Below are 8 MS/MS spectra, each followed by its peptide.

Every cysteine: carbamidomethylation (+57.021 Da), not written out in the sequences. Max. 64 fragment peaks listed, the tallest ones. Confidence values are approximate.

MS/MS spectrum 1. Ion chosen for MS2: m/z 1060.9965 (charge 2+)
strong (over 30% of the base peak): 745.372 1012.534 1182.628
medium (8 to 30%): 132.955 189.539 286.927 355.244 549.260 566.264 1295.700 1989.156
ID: YESSDEDIGIGPLPVGSEEK
Reliability: fairly high, 90%
Precursor mass error: -0.6 ppm; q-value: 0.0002
Peak assignments: 549.26 (y5) | 745.37 (y7) | 1012.53 (y10) | 1182.63 (y12) | 1295.70 (y13)

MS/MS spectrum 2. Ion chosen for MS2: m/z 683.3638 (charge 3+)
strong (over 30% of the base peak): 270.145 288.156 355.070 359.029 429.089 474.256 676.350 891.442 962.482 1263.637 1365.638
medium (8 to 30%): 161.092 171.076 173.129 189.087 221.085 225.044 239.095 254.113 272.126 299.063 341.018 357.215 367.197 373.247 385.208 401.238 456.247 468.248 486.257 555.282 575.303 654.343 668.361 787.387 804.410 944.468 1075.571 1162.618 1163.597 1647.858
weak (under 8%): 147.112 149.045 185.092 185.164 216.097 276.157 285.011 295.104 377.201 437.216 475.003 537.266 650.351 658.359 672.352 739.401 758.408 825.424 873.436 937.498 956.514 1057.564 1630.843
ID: TSVIPSSITSLASQTTPTEK
Reliability: high, 99%
Precursor mass error: +0.5 ppm; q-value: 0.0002
Peak assignments: 147.11 (y1) | 161.09 (a2) | 171.08 (b2-H2O) | 185.09 (internal-PS) | 189.09 (b2) | 216.10 (internal-SQ) | 254.11 (internal-PSS-H2O) | 270.15 (b3-H2O) | 272.13 (internal-PSS) | 276.16 (y2) | 288.16 (b3) | 373.25 (a4) | 377.20 (y3) | 385.21 (internal-IPSS) | 401.24 (b4) | 437.22 (y8-H2O^2) | 456.25 (y4-H2O) | 474.26 (y4) | 486.26 (internal-PSSIT) | 575.30 (y5) | 654.34 (b7-H2O) | 672.35 (b7) | 676.35 (y6) | 787.39 (y7-NH3) | 804.41 (y7) | 873.44 (y8-H2O) | 891.44 (y8) | 944.47 (y9-H2O) | 962.48 (y9) | 1057.56 (y10-H2O) | 1075.57 (y10) | 1162.62 (y11) | 1263.64 (y12) | 1630.84 (y16-NH3) | 1647.86 (y16)

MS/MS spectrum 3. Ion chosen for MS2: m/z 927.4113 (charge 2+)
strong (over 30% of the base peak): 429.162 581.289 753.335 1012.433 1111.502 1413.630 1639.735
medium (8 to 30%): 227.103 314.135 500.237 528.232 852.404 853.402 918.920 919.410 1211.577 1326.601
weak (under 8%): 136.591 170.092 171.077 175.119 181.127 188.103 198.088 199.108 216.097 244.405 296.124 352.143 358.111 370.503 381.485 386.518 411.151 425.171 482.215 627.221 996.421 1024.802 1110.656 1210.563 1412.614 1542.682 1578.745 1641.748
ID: QSPESDVVCVGDVCFR
Reliability: high, 99%
Precursor mass error: -0.2 ppm; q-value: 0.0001
Peak assignments: 175.12 (y1) | 188.10 (a2) | 198.09 (b2-H2O) | 199.11 (internal-PE-CO) | 216.10 (b2) | 227.10 (internal-PE) | 296.12 (b3-NH3) | 314.14 (internal-SPE) | 425.17 (b4-NH3) | 429.16 (internal-PESD) | 482.22 (y3) | 528.23 (internal-PESDV) | 581.29 (y4) | 627.22 (b6-NH3) | 753.34 (y6) | 852.40 (y7) | 1012.43 (y8) | 1111.50 (y9) | 1210.56 (y10) | 1412.61 (y12)

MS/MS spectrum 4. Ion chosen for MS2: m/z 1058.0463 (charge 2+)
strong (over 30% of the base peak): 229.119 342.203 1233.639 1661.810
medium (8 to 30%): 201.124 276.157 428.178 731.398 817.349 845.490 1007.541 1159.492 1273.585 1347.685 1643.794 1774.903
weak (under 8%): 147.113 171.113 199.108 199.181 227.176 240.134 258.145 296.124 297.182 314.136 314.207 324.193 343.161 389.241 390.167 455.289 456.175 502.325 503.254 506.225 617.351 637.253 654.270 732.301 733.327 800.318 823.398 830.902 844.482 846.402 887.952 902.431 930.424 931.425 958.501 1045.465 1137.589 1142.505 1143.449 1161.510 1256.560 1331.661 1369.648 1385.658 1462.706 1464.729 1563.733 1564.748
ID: DLILPTDNPEYLNDLIEK
Reliability: high, 99%
Precursor mass error: -0.1 ppm; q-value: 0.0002
Peak assignments: 147.11 (y1) | 171.11 (internal-PT-CO) | 199.11 (internal-PT) | 199.18 (internal-LI-CO) | 201.12 (a2) | 227.18 (internal-LI) | 229.12 (b2) | 258.15 (y2-H2O) | 276.16 (y2) | 296.12 (internal-PTD-H2O) | 314.14 (internal-PTD) | 314.21 (a3) | 324.19 (b3-H2O) | 342.20 (b3) | 343.16 (internal-LND) | 389.24 (y3) | 390.17 (internal-PEY) | 428.18 (internal-PTDN) | 455.29 (b4) | 456.18 (internal-DNPE) | 502.33 (y4) | 503.25 (internal-PEYL) | 506.23 (internal-YLND) | 617.35 (y5) | 654.27 (internal-PTDNPE) | 731.40 (y6) | 830.90 (y14^2) | 844.48 (y7) | 845.49 (y7 M+1) | 1007.54 (y8) | 1233.64 (y10) | 1347.69 (y11) | 1462.71 (y12) | 1563.73 (y13) | 1643.79 (y14-NH3)

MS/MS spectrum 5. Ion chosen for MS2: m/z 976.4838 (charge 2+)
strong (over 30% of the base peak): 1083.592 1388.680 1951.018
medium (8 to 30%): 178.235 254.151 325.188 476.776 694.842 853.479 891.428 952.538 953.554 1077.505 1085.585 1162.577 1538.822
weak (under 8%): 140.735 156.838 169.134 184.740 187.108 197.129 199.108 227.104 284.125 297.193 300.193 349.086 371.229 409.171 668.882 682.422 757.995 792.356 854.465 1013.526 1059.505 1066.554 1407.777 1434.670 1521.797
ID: SVIAFDELPTEVIEDM[Oxidation]K
Reliability: fairly high, 90%
Precursor mass error: +1.8 ppm; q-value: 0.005
Peak assignments: 187.11 (b2) | 300.19 (b3) | 371.23 (b4) | 409.17 (y3) | 1059.51 (y9-H2O) | 1077.51 (y9) | 1434.67 (y12)

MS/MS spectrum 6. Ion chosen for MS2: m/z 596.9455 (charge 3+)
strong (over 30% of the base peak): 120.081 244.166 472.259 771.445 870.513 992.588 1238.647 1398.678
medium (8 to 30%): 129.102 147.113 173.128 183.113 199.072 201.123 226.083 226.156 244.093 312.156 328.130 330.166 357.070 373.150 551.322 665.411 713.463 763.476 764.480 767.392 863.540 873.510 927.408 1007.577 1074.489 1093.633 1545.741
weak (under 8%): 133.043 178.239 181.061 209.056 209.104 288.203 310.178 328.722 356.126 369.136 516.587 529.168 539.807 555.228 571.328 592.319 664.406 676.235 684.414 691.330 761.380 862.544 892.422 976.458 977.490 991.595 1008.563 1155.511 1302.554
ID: ENFCCAHVSLVPMPK
Reliability: high, 99%
Precursor mass error: -0.6 ppm; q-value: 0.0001
Peak assignments: 120.08 (Imm-F) | 129.10 (y1-H2O) | 133.04 (Imm-C(cam)) | 147.11 (y1) | 173.13 (internal-SL-CO) | 183.11 (internal-SL-H2O) | 201.12 (internal-SL) | 209.10 (internal-AH) | 226.08 (b2-H2O) | 226.16 (y2-H2O) | 244.09 (b2) | 244.17 (y2) | 369.14 (internal-CAH) | 373.15 (b3-H2O) | 472.26 (y4) | 529.17 (internal-CCAH) | 539.81 (y10^2) | 571.33 (y5) | 684.41 (y6) | 691.33 (y12-NH3^2) | 771.45 (y7) | 870.51 (y8) | 1007.58 (y9) | 1238.65 (y11) | 1398.68 (y12) | 1545.74 (y13)

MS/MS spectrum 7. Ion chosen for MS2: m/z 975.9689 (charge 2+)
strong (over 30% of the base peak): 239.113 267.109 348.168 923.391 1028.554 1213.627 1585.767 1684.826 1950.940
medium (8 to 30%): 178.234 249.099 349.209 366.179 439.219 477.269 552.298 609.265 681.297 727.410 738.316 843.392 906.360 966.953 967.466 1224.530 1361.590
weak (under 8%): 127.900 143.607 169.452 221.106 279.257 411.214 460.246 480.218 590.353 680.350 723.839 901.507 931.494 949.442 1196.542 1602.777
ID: HEVNEEGQPGFHIQTTK
Reliability: high, 99%
Precursor mass error: +0.0 ppm; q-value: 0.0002
Peak assignments: 239.11 (a2) | 249.10 (b2-H2O) | 267.11 (b2) | 348.17 (b3-H2O) | 349.21 (y3) | 366.18 (b3) | 460.25 (y4-NH3) | 477.27 (y4) | 480.22 (b4) | 552.30 (internal-PGFHI) | 590.35 (y5) | 609.27 (b5) | 680.35 (internal-PGFHIQ) | 681.30 (b12^2) | 727.41 (y6) | 738.32 (b6) | 843.39 (b15-H2O^2) | 906.36 (b8-NH3) | 923.39 (b8) | 931.49 (y8) | 966.95 (p-H2O^2) | 967.47 (p-NH3^2) | 1028.55 (y9) | 1196.54 (a11) | 1213.63 (y11) | 1224.53 (b11) | 1361.59 (b12) | 1585.77 (y14) | 1684.83 (y15) | 1950.94 (p)

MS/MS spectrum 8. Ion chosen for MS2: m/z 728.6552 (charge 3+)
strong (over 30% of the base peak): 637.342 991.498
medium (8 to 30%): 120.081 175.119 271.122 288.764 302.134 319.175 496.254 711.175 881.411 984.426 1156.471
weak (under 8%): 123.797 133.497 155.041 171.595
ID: MRPQQNGGDDGFDEPEVHR
Reliability: fairly high, 90%
Precursor mass error: -0.6 ppm; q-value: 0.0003
Peak assignments: 120.08 (Imm-F) | 175.12 (y1) | 271.12 (b2-NH3) | 319.18 (y5^2) | 637.34 (y5) | 881.41 (y7) | 984.43 (b9) | 1156.47 (b11)

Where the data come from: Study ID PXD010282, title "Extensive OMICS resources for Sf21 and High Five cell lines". Organisms in this study: Spodoptera frugiperda and Trichoplusia ni. The protease used was trypsin. Charge deconvolution was applied to those fragments whose charge was readable.